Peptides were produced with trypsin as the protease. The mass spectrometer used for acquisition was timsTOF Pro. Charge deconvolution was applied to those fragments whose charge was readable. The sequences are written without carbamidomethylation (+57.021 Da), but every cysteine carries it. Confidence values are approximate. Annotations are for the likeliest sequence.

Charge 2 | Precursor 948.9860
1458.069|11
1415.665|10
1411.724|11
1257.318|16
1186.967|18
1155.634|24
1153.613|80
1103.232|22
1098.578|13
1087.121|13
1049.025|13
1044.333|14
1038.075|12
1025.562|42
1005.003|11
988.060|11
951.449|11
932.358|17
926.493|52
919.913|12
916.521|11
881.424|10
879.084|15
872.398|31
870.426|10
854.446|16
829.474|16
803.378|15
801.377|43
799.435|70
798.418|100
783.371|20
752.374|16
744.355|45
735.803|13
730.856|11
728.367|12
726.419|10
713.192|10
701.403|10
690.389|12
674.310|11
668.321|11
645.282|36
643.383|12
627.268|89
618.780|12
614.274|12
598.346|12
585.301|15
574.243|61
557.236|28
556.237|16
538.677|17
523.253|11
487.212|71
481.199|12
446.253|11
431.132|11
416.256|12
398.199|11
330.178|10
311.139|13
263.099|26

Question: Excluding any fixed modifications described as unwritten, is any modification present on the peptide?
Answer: Yes. On the peptide: cyclisation to pyroglutamate on the N-terminus.

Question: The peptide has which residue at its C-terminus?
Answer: It is arginine (R).

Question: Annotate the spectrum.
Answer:
263.099  int. FD
416.256  y3
487.212  b4
556.237  b5-H2O
574.243  b5
627.268  b6-H2O
645.282  b6
744.355  b7
783.371  b8-H2O
798.418  y7
801.377  b8
872.398  b9
926.493  y8
1025.562  y9
1153.613  y11

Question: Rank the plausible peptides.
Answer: [Gln->pyro-Glu]-QLFDSAVGAVQPGPMLQR
Reliability: 0.99

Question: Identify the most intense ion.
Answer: Assignment for m/z 798.418: y7, i.e. the last 7 residues (PGPMLQR), charge 1+.

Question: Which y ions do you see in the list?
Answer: y3, y7, y8, y9 and y11.

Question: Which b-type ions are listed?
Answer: b4, b5, b6, b7, b8 and b9.

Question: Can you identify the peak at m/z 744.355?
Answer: The ion at m/z 744.355 is b7, corresponding to the first 7 residues (QLFDSAV), charge 1+.